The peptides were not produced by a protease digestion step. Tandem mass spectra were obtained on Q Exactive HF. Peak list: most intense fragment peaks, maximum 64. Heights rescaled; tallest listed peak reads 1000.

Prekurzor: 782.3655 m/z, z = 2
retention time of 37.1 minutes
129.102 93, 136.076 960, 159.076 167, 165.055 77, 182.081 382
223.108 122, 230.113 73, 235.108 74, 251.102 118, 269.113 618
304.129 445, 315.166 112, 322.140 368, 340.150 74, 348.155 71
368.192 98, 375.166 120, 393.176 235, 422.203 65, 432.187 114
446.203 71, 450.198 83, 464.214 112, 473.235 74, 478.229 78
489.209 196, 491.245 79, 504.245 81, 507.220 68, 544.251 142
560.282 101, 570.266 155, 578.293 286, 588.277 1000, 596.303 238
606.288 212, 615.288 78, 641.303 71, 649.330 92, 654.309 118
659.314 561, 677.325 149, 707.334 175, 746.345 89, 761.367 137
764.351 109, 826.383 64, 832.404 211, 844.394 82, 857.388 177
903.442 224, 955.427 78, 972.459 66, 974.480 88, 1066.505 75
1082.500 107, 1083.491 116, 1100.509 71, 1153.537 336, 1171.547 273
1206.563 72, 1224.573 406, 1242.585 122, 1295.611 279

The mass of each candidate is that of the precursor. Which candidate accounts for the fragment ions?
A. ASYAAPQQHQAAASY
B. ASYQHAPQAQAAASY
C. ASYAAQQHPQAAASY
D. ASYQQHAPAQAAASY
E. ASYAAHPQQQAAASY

Answer: C, ASYAAQQHPQAAASY. Per candidate, the matched b and y ions number 14 for A, 11 for B, 18 for C, 11 for D and 15 for E.

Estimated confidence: firm
Fragment matches: 136.076 Y immonium | 159.076 b2 | 182.081 y1 | 230.113 int(AAS) | 235.108 int(YA) | 251.102 y2-18 | 269.113 y2 | 304.129 b3-18 | 322.140 b3 | 340.150 y3 | 368.192 int(PQAA) | 375.166 b4-18 | 393.176 b4 | 446.203 b5-18 | 464.214 b5 | 707.334 y7 | 826.383 y8-18 | 844.394 y8 | 857.388 b8 | 955.427 y9-17 | 972.459 y9 | 1082.500 b10 | 1083.491 y10-17 | 1100.509 y10 | 1153.537 b11 | 1171.547 y11 | 1206.563 b12-18 | 1224.573 b12 | 1242.585 y12 | 1295.611 b13